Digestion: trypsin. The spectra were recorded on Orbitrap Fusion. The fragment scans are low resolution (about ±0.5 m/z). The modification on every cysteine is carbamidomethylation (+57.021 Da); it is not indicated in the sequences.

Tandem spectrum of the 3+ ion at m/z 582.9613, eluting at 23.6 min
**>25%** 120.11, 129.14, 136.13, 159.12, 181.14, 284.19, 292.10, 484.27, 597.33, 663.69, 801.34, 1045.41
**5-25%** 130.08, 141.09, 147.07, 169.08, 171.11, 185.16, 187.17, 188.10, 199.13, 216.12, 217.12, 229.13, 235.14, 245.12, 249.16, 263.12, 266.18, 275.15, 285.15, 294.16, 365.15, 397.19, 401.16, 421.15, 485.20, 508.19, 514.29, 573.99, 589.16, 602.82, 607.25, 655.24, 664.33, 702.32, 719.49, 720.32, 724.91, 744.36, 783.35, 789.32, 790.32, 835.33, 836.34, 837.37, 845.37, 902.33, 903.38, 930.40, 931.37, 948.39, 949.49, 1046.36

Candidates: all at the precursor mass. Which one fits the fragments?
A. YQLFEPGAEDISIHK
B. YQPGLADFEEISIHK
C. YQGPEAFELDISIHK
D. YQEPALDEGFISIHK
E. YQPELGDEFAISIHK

Select D (YQEPALDEGFISIHK). b and y ions matched in the spectrum: 11 for A, 8 for B, 8 for C, 16 for D and 8 for E.

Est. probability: 99%
Marked peaks: {"120.11": "F immonium", "136.13": "Y immonium", "147.07": "y1", "199.13": "y3++", "284.19": "y2", "292.10": "b2", "397.19": "y3", "401.16": "y7++", "421.15": "b3", "484.27": "y4", "485.20": "y4 iso1", "589.16": "b5", "597.33": "y5", "664.33": "y12++", "702.32": "b6", "744.36": "y6", "801.34": "y7 or b14++", "930.40": "y8", "1045.41": "y9", "1046.36": "y9 iso1"}